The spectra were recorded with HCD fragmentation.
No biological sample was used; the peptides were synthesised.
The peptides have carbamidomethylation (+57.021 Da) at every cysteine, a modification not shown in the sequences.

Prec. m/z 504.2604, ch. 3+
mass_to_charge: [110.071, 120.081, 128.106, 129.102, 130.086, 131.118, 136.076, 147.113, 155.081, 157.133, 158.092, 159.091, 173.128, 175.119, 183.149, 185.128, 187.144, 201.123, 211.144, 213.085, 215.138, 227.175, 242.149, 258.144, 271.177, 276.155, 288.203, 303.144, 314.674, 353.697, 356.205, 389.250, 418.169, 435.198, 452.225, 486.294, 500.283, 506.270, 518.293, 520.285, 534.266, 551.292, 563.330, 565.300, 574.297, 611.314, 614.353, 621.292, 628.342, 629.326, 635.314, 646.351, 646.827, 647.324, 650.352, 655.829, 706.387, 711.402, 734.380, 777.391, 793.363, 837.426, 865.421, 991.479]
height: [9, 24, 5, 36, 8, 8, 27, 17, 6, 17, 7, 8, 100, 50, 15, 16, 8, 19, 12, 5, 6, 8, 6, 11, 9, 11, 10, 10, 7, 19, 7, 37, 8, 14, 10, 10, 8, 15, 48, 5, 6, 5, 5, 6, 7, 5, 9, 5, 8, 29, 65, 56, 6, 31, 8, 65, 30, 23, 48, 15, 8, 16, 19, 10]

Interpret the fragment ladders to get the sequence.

The neutral mass calculated from the precursor m/z 504.2604 and charge 3+ is 1509.759 Da.

Reading the y ions from the C-terminus, with water plus a proton (19.018) as the start:
y1 175.119: +156.101 = R
y2 288.203: +113.084 = L/I
y3 389.250: +101.047 = T
y4 518.293: +129.043 = E
y5 646.351: +128.058 = Q
y6 777.391: +131.040 = M
y8 991.479: +214.088 = possibly D + V
The gap from the last y ion to the whole peptide (MH+) is 519.29, which corresponds to a gap that this step does not resolve

The b series goes from the N-terminus, and its starting value is a proton (1.007):
b2 201.123: +200.116 = possibly L/I + S, or T + V
b4 520.285: +319.162 = possibly R + Y
b5 635.314: +115.029 = D
b6 734.380: +99.066 = V
b7 865.421: +131.041 = M

So far the sequence reads [gap 200.116][gap 319.162]DVMQETLR, with masses in place of the unread parts. Any L could be I.

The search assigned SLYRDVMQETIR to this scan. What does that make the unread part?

200.116 = SL (calculated 200.116)
319.162 = YR (calculated 319.164)
The whole peptide comes to 1509.761 Da, against 1509.759 measured.

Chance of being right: 99%
Peaks accounted for: 173.128 (a2); 655.829 (y10^2+); 635.314 (b5); 646.351 (y5); 175.119 (y1); 734.380 (b6); 518.293 (y4); 389.250 (y3); 706.387 (a6); 629.326 (y5-NH3); 136.076 (imm(Y)); 865.421 (b7); 201.123 (b2); 837.426 (a7); 777.391 (y6); 435.198 (internal YRD); 288.203 (y2); 991.479 (y8); 271.177 (y2-NH3); 187.144 (internal TI-CO); 628.342 (y5-H2O); 500.283 (y4-H2O); 314.674 (y5-H2O^2+); 158.092 (y1-NH3); 574.297 (y9^2+); 646.827 (y10-H2O^2+); 215.138 (internal TI); 534.266 (internal YRDV); 520.285 (b4)